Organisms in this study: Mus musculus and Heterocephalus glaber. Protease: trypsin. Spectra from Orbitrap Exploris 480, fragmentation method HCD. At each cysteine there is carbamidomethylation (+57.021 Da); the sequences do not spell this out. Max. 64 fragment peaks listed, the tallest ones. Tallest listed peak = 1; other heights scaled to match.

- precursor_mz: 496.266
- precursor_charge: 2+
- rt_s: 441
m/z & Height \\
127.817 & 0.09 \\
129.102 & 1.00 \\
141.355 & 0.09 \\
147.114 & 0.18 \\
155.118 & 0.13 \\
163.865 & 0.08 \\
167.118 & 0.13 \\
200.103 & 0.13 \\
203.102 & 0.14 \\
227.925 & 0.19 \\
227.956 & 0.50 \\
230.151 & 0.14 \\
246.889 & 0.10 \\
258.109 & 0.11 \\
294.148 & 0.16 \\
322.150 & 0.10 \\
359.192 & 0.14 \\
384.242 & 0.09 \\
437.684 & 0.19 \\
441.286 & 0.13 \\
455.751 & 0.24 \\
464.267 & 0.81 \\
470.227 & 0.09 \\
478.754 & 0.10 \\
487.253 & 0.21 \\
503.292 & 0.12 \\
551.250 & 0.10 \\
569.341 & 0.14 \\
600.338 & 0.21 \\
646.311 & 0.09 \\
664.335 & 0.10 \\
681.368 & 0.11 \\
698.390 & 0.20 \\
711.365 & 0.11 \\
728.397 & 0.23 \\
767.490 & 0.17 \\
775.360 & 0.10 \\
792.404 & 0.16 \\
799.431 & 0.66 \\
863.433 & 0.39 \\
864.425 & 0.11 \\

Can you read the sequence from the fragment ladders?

The 2+ precursor ion, m/z 496.266, has neutral mass 990.517 Da.

y series, read from the C-terminus, beginning at water plus a proton (19.018):
y1 147.114: +128.096 = K
y2 294.148: +147.034 = M(+15.99)
y4 551.250: +257.102 = possibly A + W, or C(+57.02) + P, or E + Q (order not shown)
y5 664.335: +113.085 = L/I
y6 792.404: +128.069 = Q
y7 863.433: +71.029 = A
Between the last y ion and the whole peptide (MH+): 128.09 = K

With a proton (1.007) as the starting point, the b ladder from the N-terminus reads:
b? 441.286: +440.279 = an unread stretch
b? 569.341: +128.055 = Q
b? 698.390: +129.049 = E
Whole peptide (MH+, less water) minus the last b ion: 275.12 = possibly F + Q, or K + M(+15.99) (order not shown)

The peptide comes out as KAQIQEM(+15.99)K, calculated mass 990.517 Da. Caveat: nothing in these steps tells L from I.

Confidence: high, 99%
Peak identities: 129.102 is y1-H2O; 464.267 is precursor-CH4SO 2+; 799.431 is y7-CH4SO; 863.433 is y7; 728.397 is y6-CH4SO; 600.338 is y5-CH4SO; 487.253 is precursor-H2O 2+; 698.390 is b6; 147.114 is y1; 792.404 is y6; 294.148 is y2; 230.151 is y2-CH4SO; 569.341 is b5; 359.192 is y3-CH4SO; 441.286 is b4; 681.368 is b6-NH3; 551.250 is y4; 775.360 is y6-NH3; 664.335 is y5; 646.311 is y5-H2O